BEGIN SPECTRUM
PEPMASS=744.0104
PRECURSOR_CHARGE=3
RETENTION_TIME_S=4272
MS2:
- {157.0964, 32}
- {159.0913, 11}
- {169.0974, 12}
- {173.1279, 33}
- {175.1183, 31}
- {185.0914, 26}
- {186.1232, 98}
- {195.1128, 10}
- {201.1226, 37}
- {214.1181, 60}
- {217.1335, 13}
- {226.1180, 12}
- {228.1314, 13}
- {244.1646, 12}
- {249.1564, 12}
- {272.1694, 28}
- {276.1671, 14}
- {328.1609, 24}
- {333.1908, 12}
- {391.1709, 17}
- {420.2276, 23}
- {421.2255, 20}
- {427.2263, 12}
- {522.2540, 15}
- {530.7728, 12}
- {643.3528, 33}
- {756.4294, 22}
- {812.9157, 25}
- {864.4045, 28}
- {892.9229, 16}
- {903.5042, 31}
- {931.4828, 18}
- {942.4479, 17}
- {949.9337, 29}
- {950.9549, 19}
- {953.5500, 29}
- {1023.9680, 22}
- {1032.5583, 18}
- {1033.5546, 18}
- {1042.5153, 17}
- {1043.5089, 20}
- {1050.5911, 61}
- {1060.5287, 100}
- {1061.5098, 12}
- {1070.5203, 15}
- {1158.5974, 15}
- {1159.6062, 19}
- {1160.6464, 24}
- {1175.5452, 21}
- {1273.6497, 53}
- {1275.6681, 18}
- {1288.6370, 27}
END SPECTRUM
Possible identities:
1. SPFDC(+57.02)SNFDKEFLNEKPR | 99%
Modifications: carbamidomethylation on C5; Molecular formula: C98H144N26O32S; Calculated monoisotopic mass: 2229.0161 Da; Error: -3.0 ppm; Backbone bonds with an ion: 10 of 17; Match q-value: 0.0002; Protein: Protein kinase C theta type (PRKCQ, Q04759); Residues: 657-674; Observed mass: 2229.009 Da; Order not shown by the fragments: S1-P2, D4-F8, N14-K16
Assignments: 157.0964 a2, 175.1183 y1, 185.0914 b2, 272.1694 y2, 643.3528 y5, 756.4294 y6, 903.5042 y7, 949.9337 y15++, 1032.5583 y8, 1033.5546 y8 M+1, 1160.6464 y9, 1275.6681 y10
Probably mixed in: NVNVQNFHISWK, charge 2, m/z 743.38; its peaks: 214.1181 b2, 328.1609 b3, 333.1908 y2, 427.2263 b4, 931.4828 y7, 1158.5974 y9

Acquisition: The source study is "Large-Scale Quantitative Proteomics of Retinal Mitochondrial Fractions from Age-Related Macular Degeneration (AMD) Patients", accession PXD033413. The sample material stems from Homo sapiens. The sample: material: retinal pigment epithelium, organelle-enriched fraction; clinical group: early AMD (Minnesota Grading System stage 2). The protein sample was treated with trypsin for digestion. The instrument used was Orbitrap Fusion Lumos.